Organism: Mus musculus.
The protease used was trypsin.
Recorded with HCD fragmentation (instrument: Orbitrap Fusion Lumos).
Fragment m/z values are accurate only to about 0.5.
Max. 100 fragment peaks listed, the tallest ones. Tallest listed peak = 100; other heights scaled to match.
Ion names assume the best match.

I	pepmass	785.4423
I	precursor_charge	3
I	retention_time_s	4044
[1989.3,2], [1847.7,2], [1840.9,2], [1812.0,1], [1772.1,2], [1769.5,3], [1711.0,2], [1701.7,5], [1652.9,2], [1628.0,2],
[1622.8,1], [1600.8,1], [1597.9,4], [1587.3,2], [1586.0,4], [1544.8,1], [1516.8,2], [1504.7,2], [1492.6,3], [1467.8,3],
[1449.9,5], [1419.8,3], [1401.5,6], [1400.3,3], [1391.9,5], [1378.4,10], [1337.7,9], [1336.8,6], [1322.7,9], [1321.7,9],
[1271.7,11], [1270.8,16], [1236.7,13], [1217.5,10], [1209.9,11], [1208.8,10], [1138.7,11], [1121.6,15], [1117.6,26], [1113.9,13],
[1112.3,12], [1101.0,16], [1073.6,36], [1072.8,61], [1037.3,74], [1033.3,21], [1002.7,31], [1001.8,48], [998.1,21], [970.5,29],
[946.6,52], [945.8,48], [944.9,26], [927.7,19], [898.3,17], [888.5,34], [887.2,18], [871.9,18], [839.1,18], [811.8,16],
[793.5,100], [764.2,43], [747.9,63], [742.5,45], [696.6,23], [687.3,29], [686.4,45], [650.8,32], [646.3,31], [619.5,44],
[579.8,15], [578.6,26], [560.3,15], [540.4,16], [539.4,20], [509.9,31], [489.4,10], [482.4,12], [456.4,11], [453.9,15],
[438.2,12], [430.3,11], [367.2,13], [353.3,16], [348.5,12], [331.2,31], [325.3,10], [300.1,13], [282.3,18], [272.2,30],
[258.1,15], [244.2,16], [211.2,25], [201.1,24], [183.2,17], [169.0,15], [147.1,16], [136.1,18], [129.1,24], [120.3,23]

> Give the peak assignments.
272.2: y2, 686.4: y7, 970.5: y10, 619.5: y13^2, 1391.9: y15, 696.6: y15^2, 1586.0: y17, 793.5: y17^2, 871.9: y18^2, 944.9: y19^2, 1001.8: y20^2, 1037.3: y21^2, 1072.8: y22^2, 747.9: y23^3, 211.2: b2, 282.3: b3, 353.3: b4, 482.4: b9^2, 1117.6: b11, 927.7: b20^2, 1112.3: y23-18^2, 946.6: b9-17, 1033.3: b22-18^2, 183.2: a2, 325.3: a4, 438.2: a5, 120.3: immonium F

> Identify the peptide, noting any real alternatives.
LPAAIFRPPPGPGLGNLGAGQTPR - 99%

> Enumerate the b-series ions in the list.
b2, b3, b4, b9, b11 and b20.

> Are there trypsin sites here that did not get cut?
Missed sites: 0.